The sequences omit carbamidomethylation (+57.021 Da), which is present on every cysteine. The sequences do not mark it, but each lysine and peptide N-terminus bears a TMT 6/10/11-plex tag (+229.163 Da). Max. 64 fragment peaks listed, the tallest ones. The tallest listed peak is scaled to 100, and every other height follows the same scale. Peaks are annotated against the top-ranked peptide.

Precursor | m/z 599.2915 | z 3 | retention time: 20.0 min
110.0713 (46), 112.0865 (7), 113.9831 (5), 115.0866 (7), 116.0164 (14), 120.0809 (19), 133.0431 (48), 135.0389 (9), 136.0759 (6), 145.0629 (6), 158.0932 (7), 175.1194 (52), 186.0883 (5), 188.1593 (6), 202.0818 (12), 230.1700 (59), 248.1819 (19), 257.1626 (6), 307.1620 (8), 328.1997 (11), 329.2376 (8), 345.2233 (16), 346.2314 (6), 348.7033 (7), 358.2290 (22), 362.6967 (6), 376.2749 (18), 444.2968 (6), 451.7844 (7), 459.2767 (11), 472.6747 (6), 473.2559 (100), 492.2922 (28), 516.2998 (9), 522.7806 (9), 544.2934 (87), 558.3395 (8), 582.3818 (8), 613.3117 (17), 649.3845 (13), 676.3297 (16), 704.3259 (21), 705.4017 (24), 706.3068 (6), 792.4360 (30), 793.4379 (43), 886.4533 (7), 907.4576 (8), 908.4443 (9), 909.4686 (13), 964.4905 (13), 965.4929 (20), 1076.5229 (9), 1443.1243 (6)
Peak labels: y1 +R 175.1194, y3 +AV 345.2233, y4 +F 492.2922, y7 +GGV 705.4017, y8 +S 792.4360, y9 +D 907.4576, y10 +G 964.4905, b1 +Q 358.2290, b2 +D 473.2559, b3 +A 544.2934, b4 +C 704.3259, y1-17 158.0932, y2-17 257.1626, y3-17 328.1997, a3 516.2998, a4 676.3297, QG internal 186.0883, SGG internal 202.0818, imm R-17 112.0865, imm F 120.0809, imm C(cam) 133.0431, cleaved tag 230.1700
Best hit: QDACQGDSGGVFAVR (confident)
Modified residues: only the fixed ones | Theoretical neutral mass: 1794.8522 Da | Precursor error: +0.3 ppm | Cleavages seen: 11 of 14 | Protein match: Complement C1r subcomponent (C1R, P00736) | Organism: Homo sapiens | Neutral mass: 1794.853 Da

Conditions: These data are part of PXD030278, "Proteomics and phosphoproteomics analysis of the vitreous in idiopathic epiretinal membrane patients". Derived from Homo sapiens. Sample conditions: material: vitreous humor. Cleavage enzyme: trypsin. Mass spectrometer: Orbitrap Exploris 480. Fragmentation method: HCD.